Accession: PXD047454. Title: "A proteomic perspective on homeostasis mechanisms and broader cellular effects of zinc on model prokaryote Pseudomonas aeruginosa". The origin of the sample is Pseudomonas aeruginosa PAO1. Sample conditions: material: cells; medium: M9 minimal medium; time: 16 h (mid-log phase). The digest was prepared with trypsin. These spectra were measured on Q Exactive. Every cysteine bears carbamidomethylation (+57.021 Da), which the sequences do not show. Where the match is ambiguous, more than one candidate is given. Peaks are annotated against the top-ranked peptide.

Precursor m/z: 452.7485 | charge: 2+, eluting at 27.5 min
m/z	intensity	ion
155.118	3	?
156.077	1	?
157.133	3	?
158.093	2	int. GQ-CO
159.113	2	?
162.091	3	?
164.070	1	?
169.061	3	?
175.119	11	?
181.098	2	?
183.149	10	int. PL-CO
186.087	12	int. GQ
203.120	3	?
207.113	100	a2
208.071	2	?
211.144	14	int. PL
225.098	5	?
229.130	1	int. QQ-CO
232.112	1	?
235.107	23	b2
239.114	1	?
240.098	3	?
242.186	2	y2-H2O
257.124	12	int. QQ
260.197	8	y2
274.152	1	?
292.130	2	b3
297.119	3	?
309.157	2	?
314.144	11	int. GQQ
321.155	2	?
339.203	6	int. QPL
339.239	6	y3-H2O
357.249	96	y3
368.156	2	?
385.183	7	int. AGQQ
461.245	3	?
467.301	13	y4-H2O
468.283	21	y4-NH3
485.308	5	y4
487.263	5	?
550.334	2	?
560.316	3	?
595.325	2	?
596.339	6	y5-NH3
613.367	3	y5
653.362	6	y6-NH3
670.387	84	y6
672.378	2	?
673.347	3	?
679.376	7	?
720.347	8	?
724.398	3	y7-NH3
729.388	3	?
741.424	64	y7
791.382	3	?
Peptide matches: {"YAGQQPLK": "very high"}
Mods: none; Chemical formula: C41H65N11O12; Monoisotopic mass: 903.4814 Da; Mass error: +1.1 ppm; Bonds covered: 6 of 7; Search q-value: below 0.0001; Source protein: Adenosylhomocysteinase (ahcY, Q9I685); Location: 45-52; Species: Pseudomonas aeruginosa; Precursor neutral mass: 903.482 Da; Stretches of unproven order: L7-K8